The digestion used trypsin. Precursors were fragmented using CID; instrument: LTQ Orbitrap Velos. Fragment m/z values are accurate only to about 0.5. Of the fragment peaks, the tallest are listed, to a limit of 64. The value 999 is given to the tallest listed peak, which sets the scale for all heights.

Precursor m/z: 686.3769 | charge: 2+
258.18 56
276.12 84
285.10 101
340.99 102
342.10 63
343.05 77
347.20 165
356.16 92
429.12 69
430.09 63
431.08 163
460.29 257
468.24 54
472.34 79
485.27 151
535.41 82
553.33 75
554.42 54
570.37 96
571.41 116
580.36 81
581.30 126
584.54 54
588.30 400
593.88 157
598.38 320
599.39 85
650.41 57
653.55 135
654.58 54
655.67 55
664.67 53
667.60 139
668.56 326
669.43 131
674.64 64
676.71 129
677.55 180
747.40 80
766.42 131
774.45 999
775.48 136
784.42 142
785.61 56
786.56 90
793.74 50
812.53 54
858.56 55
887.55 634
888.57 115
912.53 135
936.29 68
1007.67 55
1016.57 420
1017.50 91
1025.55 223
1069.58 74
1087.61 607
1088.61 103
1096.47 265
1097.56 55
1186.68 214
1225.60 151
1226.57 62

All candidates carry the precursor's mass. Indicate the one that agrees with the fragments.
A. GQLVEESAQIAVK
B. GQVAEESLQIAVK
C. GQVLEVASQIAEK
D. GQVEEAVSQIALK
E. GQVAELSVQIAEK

Answer: E

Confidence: 99%
Peak assignments: 258.18 [y2-18], 276.12 [y2], 285.10 [b3], 347.20 [y3], 356.16 [b4], 460.29 [y4], 468.24 [b5-17], 485.27 [b5], 535.41 [y10-18(2+)], 570.37 [y5-18 or a6], 571.41 [y5-17], 580.36 [b6-18], 581.30 [b6-17], 588.30 [y5], 593.88 [y11(2+)], 598.38 [b6], 599.39 [b6 M+1], 677.55 [prec-18(2+)], 766.42 [b8-18], 774.45 [y7], 775.48 [y7 M+1], 784.42 [b8], 785.61 [b8 M+1], 887.55 [y8], 888.57 [y8 M+1], 912.53 [b9], 1007.67 [b10-18], 1016.57 [y9], 1017.50 [y9 M+1], 1025.55 [b10], 1069.58 [y10-18], 1087.61 [y10], 1088.61 [y10 M+1], 1096.47 [b11], 1097.56 [b11 M+1], 1186.68 [y11], 1225.60 [b12], 1226.57 [b12 M+1]